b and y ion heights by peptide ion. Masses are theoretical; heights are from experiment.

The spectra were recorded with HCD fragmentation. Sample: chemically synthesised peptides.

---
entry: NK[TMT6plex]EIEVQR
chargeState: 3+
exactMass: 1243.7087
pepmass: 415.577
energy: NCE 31
productMz: [175.119,236.658,301.179,303.178,402.246,472.308,531.289,565.840,601.351,644.373,773.415]
h: [60,6,15,12,32,63,100,11,56,35,20]
annotation: ["y1","b2++","b3++","y2","y3","b2","y4","y7++","b3","y5","y6"]

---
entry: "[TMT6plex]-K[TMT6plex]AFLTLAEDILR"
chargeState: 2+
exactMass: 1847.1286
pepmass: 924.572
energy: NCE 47
productMz: [175.119,288.203,401.287,516.314,566.878,587.428,602.397,645.357,658.465,716.394,724.432,805.534,829.478,918.618,1019.665,1447.856]
h: [100,21,88,19,18,56,12,6,24,8,8,25,8,15,11,5]
annotation: ["y1","y2","y3","y4","b6++","b1","b7++","y5","b2","y6","b9++","b3","y7","b4","b5","b9"]

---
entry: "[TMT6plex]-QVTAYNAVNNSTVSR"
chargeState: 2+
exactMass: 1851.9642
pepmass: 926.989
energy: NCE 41
productMz: [175.119,262.151,358.229,361.219,457.297,462.267,549.299,558.345,629.382,663.342,777.385,792.445,906.488,947.490,977.525,1061.533,1076.594,1190.637,1224.597,1295.634,1396.682,1495.750]
h: [46,9,100,7,33,5,6,29,38,9,9,19,22,8,14,8,4,3,9,7,11,8]
annotation: ["y1","y2","b1","y3","b2","y4","y5","b3","b4","y6","y7","b5","b6","y9","b7","y10","b8","b9","y11","y12","y13","y14"]

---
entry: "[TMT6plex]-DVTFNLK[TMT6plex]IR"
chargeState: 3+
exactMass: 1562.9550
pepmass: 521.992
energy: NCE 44
productMz: [175.119,288.203,345.197,379.776,436.798,444.266,510.332,545.313,560.856,610.390,638.887,645.461,692.382,695.429,758.545,806.425,872.588,919.509,1019.656,1120.704]
h: [100,16,87,6,3,59,6,79,11,30,22,8,29,8,6,38,10,16,8,8]
annotation: ["y1","y2","b1","y4++","y5++","b2","y6++","b3","y7++","y8++","b7++","y3","b4","b8++","y4","b5","y5","b6","y6","y7"]